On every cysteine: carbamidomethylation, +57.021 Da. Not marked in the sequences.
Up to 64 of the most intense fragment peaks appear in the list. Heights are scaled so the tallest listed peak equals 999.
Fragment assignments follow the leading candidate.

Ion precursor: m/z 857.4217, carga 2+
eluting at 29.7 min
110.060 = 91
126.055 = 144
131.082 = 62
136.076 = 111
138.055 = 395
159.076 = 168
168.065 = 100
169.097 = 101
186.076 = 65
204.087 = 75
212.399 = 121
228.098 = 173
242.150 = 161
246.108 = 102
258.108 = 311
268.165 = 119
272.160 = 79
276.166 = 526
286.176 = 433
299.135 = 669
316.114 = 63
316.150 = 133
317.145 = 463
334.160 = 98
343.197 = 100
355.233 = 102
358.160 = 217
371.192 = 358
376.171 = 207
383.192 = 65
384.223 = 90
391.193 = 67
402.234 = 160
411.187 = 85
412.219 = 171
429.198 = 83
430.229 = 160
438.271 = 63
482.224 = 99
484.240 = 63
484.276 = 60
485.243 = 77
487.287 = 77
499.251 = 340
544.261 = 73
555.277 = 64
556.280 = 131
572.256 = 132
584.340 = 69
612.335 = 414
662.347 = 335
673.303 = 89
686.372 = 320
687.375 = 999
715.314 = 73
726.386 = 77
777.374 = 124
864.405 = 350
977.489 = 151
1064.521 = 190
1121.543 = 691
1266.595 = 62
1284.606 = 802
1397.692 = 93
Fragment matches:
ion	m/z
y(12)	1284.606
y(11)	1121.543
b(4)-H2O	299.135
y(2)	276.166
b(4)	317.145
y(8)	864.405
y(6)	662.347
y(10)	1064.521
b(3)-H2O	228.098
b(5)-H2O	412.219
b(2)	159.076
b(5)	430.229
a(5)	402.234
y(9)	977.489
internal LSD	316.150
y(7)	777.374
imm. Y	136.076
b(3)	246.108
internal ASAI	343.197
y(13)	1397.692
internal SAI	272.160
y(3)	391.193
a(2)	131.082
y(12)-H2O	1266.595
Assignment: SASAIYGSLSDGTLDTR
Estimated confidence: almost certain, 99%
Modifications: none; Precursor mass error: +4.2 ppm; Intensity explained: 47%; Cleavages seen: 12 of 16; Protein match: Lpg1974 family pore-forming outer membrane protein (O6C86_10850, A0AAP3HGA8); Position in protein: 36-52; Protein's organism: Legionella pneumophila; Precursor neutral mass: 1712.829 Da; Order not fixed by the main ion series: S1-A2, G12-L14, T16-R17

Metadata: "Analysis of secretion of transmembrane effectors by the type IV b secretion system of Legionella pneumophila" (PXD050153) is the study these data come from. The biological material was derived from Legionella pneumophila. The enzyme used for digestion was trypsin. MS instrument: Q Exactive | fragmentation: HCD.